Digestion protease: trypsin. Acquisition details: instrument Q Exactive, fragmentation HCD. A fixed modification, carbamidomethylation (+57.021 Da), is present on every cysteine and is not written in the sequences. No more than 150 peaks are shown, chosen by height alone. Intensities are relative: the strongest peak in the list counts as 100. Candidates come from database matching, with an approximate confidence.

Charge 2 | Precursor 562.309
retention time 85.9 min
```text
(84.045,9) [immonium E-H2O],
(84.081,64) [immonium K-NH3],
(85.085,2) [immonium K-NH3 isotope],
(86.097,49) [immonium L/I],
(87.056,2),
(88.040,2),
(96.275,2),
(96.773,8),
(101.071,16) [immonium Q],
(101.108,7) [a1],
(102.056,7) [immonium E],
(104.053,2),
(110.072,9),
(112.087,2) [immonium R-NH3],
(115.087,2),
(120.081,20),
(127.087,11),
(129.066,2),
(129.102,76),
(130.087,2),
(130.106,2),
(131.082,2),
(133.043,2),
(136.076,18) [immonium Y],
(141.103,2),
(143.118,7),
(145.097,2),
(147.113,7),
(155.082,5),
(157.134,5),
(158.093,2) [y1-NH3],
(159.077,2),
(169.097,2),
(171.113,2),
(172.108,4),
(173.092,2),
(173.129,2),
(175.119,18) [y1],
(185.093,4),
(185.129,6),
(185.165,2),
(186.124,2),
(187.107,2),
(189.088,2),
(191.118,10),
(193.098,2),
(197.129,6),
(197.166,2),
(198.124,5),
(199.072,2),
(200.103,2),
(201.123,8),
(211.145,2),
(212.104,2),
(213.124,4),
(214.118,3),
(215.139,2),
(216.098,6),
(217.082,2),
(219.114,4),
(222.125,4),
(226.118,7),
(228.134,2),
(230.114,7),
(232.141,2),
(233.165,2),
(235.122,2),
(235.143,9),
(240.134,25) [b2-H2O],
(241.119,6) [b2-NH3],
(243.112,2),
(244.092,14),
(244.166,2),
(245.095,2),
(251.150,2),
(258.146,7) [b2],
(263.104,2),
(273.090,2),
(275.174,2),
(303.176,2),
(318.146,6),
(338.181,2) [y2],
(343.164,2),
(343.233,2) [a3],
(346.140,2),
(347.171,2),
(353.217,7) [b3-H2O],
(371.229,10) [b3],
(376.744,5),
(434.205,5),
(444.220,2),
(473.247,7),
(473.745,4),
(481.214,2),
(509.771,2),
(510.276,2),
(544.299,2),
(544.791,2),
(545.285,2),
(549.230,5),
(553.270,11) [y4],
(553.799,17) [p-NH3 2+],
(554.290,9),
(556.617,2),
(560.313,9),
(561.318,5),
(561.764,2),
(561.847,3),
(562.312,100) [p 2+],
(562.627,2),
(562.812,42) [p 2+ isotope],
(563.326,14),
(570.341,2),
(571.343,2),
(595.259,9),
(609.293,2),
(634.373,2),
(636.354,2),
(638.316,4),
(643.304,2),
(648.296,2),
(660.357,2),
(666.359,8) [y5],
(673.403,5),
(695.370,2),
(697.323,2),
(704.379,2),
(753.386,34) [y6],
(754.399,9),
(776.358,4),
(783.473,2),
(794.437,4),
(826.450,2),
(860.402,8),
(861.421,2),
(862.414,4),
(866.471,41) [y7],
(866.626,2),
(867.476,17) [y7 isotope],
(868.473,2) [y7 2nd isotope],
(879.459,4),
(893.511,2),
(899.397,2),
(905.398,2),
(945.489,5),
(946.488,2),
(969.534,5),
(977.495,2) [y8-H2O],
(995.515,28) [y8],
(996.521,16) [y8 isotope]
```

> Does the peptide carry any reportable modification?
Negative.

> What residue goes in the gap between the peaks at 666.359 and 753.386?
The residue mass of serine (S) is 87.032, which matches the gap of 87.027.

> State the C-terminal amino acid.
It is arginine (R).

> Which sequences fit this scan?
KEISLSQYR
Conf.: secure, 99%

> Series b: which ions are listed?
b2 and b3.